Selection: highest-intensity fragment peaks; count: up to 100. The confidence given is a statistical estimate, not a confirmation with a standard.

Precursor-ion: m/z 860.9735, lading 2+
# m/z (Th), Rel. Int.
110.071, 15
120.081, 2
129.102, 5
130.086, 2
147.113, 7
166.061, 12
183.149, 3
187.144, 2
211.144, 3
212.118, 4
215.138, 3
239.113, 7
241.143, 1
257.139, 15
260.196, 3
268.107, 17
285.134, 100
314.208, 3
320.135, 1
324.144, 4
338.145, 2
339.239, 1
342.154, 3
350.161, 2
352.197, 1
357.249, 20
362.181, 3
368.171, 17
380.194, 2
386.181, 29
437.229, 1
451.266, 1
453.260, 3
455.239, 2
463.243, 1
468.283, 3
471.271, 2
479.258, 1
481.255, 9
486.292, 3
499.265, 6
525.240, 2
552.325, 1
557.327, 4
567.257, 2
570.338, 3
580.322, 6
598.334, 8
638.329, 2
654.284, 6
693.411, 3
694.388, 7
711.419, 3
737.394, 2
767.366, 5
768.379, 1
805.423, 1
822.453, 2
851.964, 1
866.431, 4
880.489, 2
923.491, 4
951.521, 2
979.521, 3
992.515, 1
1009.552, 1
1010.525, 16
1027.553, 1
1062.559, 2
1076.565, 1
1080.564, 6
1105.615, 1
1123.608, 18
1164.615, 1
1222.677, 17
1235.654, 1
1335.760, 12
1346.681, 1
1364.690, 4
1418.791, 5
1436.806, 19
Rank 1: FHTIVISTQHAEPLK (0.99)
PTMs: none | Formula: C79H125N21O22 | Calculated monoisotopic mass: 1719.9308 Da | Intensity explained: 80% | Backbone bonds with an ion: 13 of 14 | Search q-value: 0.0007
Labelled peaks:
147.113  y1
260.196  y2
357.249  y3
486.292  y4
557.327  y5
694.388  y6
822.453  y7
923.491  y8
1010.525  y9
1123.608  y10
1222.677  y11
1335.760  y12
1436.806  y13
285.134  b2
386.181  b3
499.265  b4
598.334  b5
711.419  b6
1027.553  b9
1164.615  b10
1235.654  b11
1364.690  b12
129.102  y1-H2O
130.086  y1-NH3
339.239  y3-H2O
468.283  y4-H2O
805.423  y7-NH3
992.515  y9-H2O
1418.791  y13-H2O
368.171  b3-H2O
481.255  b4-H2O
580.322  b5-H2O
693.411  b6-H2O
1009.552  b9-H2O
1346.681  b12-H2O
257.139  a2
471.271  a4
570.338  a5
851.964  precursor-H2O^2
183.149  internal-PL-CO
187.144  internal-TI-CO
211.144  internal-PL
215.138  internal-TI
239.113  internal-HT
314.208  internal-TIV
320.135  internal-HAE-H2O
338.145  internal-HAE
352.197  internal-HTI
451.266  internal-HTIV
110.071  imm H
120.081  imm F

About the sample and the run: Biological source: Prorocentrum donghaiense. The sample: material: cells (field phytoplankton); setting: coastal sea, dinoflagellate bloom area; extract: tryptic peptides, high-pH reversed-phase fraction. Protease used: trypsin. Instrument: Q Exactive HF, HCD.